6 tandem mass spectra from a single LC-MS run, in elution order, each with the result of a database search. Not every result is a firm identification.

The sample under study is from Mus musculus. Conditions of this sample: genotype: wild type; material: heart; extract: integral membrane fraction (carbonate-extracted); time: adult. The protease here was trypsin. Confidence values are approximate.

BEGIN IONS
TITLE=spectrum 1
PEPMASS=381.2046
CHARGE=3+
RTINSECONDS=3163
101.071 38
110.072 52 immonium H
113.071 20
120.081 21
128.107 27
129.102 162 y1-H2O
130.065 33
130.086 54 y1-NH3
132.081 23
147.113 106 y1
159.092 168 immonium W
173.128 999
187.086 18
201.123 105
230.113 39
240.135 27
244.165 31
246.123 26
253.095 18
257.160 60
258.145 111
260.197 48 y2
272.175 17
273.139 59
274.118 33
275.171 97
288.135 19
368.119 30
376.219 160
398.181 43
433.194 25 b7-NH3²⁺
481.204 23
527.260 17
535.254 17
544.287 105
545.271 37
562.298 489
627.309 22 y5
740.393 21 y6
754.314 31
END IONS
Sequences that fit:
- KSWLHN[Deamidated]DLK: favoured, 70%
- something else: outside chance, 30%
Measured neutral mass: 1140.592 Da

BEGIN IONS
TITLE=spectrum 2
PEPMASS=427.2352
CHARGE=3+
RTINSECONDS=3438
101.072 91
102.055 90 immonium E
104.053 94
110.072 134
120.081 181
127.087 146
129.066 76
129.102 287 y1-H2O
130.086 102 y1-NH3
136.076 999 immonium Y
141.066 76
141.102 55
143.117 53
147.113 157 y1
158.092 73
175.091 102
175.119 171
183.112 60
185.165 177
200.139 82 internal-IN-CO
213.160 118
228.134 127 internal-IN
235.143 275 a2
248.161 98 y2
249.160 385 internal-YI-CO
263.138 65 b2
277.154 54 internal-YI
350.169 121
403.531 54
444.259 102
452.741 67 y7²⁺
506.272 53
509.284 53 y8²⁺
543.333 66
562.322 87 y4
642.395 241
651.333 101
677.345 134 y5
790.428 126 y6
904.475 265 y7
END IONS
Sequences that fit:
- VYINLDK[Carbamidomethyl]ETK: favoured, 70%
- VYINLDKE[Carbamidomethyl]TK: outside chance, 5%
- something else: outside chance, 25%
Positional isomers that this scan does not fully resolve.
Measured neutral mass: 1278.684 Da

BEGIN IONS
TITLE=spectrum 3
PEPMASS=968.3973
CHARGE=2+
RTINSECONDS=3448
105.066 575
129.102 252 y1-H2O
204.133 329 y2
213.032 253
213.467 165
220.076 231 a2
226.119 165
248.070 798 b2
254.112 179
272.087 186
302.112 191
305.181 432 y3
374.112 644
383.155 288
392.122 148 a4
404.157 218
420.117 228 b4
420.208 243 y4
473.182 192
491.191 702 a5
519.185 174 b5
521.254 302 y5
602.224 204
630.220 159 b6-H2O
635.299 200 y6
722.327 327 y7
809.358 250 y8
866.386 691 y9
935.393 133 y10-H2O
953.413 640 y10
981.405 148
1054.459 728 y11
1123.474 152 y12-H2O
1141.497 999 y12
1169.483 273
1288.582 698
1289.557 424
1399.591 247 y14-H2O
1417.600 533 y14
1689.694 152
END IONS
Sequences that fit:
- SC[Carbamidomethyl]S[Formyl]GVEFSTSGSSNTDTGK: outside chance, 35%
- something else: favoured, 65%
Measured neutral mass: 1934.780 Da

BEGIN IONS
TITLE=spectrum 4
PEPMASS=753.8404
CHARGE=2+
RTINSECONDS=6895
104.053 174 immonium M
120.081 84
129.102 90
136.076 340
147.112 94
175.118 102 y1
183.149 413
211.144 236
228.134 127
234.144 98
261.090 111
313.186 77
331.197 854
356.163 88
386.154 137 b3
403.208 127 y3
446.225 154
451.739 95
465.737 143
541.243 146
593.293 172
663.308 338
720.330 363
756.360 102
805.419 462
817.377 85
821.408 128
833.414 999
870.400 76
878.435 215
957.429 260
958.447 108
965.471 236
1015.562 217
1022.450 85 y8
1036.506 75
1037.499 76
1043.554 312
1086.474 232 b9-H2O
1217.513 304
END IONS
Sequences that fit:
- [Formyl]-IDEVEEM[Oxidation]LTNNR: outside chance, 30%
- something else: favoured, 70%
Measured neutral mass: 1505.666 Da

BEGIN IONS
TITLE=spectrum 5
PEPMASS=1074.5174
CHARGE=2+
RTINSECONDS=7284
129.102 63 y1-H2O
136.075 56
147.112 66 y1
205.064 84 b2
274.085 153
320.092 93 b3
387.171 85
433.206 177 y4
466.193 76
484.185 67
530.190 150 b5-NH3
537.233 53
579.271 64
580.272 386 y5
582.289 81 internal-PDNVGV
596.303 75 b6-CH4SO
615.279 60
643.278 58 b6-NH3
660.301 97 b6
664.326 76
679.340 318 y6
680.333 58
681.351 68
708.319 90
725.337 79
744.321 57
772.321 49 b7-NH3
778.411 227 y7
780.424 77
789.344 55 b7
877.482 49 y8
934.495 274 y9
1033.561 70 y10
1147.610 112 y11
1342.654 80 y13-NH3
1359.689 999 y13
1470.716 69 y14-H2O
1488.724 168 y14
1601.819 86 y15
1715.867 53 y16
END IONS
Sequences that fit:
- GM[Oxidation]S[Formyl]LNLEPDNVGVVVFGNDK: favoured, 75%
- something else: outside chance, 25%
Measured neutral mass: 2147.020 Da

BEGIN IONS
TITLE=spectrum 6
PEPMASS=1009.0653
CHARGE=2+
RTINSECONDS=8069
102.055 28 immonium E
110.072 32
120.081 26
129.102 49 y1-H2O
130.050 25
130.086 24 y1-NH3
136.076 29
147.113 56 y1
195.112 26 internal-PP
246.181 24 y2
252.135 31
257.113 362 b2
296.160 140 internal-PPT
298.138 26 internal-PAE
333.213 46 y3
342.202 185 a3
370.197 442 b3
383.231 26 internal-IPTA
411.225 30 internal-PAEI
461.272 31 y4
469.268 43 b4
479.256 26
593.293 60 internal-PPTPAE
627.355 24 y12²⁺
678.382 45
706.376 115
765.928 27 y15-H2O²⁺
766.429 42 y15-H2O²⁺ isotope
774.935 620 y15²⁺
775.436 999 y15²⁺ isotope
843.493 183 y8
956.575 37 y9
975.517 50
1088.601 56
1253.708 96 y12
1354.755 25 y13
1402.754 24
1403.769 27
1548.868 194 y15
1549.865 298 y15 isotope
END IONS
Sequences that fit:
- [Formyl]-VELVPPTPAEIPTAIQSVK: probable, 85%
- something else: outside chance, 15%
Formula: C92H153N21O29
Calculated mass: 2016.1143 Da
Intensity explained: 89%
From protein: ATP synthase F(0) complex subunit g, mitochondrial (Atp5mg, Q9CPQ8)
Measured neutral mass: 2016.116 Da